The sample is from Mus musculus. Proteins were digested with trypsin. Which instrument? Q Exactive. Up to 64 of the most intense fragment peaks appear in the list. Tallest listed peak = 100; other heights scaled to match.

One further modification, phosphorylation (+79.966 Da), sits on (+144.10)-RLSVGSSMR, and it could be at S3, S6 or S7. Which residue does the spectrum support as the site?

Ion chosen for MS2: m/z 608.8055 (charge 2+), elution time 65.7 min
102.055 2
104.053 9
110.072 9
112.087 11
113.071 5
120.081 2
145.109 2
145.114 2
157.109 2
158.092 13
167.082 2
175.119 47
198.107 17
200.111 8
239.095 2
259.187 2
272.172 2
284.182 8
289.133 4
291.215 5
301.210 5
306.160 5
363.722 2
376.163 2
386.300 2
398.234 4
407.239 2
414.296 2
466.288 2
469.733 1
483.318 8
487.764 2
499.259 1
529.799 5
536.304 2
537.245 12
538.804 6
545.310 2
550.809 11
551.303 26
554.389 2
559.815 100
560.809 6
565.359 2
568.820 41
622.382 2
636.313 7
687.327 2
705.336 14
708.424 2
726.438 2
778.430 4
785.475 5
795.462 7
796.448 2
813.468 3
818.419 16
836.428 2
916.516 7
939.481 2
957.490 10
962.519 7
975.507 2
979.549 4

The modification sits at S3, so the peptide is (+144.10)-RLS(+79.97)VGSSMR. A modification at S3 accounts for y5+ at 537.245 and y6+ at 636.313, whereas one at S6 does not. S3 accounts for y5+ at 537.245 and y6+ at 636.313, which S7 cannot do.

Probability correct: 99%
Fragment assignments:
- 175.119: y1+
- 306.160: y2+
- 537.245: y5+
- 636.313: y6+
- 301.210: b1+
- 414.296: b2+
- 157.109: y1-H2O+
- 158.092: y1-NH3+
- 289.133: y2-NH3+
- 376.163: y3-NH3+
- 705.336: y7-H3PO4+
- 818.419: y8-H3PO4+
- 483.318: b3-H3PO4+
- 726.438: b6-H3PO4+
- 363.722: b6-H3PO4++
- 813.468: b7-H3PO4+
- 407.239: b7-H3PO4++
- 386.300: a2+
- 559.815: parent-H3PO4++
- 104.053: immonium M
- 112.087: immonium R-NH3
- 145.109: intact tag